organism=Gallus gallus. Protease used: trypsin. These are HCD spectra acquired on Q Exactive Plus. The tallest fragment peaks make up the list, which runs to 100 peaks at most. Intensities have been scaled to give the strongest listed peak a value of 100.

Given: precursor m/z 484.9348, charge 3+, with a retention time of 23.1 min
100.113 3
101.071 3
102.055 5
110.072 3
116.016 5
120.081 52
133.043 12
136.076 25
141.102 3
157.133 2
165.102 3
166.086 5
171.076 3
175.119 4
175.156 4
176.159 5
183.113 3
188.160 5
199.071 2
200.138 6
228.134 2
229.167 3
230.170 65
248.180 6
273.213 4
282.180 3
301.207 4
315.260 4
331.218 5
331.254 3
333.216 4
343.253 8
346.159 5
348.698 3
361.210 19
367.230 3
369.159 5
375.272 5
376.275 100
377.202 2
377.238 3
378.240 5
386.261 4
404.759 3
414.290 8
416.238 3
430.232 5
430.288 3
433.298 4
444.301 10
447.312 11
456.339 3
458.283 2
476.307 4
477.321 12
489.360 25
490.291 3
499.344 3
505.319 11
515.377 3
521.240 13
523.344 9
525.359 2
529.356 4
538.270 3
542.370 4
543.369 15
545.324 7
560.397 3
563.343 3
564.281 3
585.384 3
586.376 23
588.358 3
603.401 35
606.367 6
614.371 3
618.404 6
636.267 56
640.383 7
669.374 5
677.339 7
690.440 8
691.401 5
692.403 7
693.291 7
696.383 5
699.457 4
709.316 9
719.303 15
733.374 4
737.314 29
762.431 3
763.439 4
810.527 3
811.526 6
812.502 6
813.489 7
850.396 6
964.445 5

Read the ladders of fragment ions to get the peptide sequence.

The precursor ion at m/z 484.9348 carries charge 3+, so its neutral mass is 1451.783 Da.

y ladder as read from the C-terminus, with water plus a proton (19.018) as the base:
y1 376.275: +357.257 = K(+229.16)
y2 489.360: +113.085 = L/I
y3 603.401: +114.041 = N
Interval from the last y ion to the full peptide (MH+): 849.39 = a gap (residues unknown)

The b ladder begins at 1.007 (a proton) and is read from the N-terminus:
b1 361.210: +360.203 = M with the terminal +229.16
b2 521.240: +160.030 = C(+57.02)
b3 636.267: +115.027 = D
b4 737.314: +101.047 = T
b5 850.396: +113.082 = L/I
b6 964.445: +114.049 = N
What remains between the final b ion and the whole peptide (MH+, less water)? 470.33 = a gap that may be K(+229.16) + L/I (this step gives no order)

Match = [TMT6plex]-MC[Carbamidomethyl]DTLNLK[TMT6plex], mass (calc.) = 1451.788 Da. These steps cannot tell L from I.

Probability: 99%
Interpreted peaks: 376.275 = y1, 489.360 = y2, 603.401 = y3, 361.210 = b1, 521.240 = b2, 636.267 = b3, 737.314 = b4, 850.396 = b5, 964.445 = b6, 586.376 = y3-NH3, 699.457 = y4-NH3, 719.303 = b4-H2O, 333.216 = a1, 709.316 = a4, 133.043 = imm C(cam), 230.170 = cleaved tag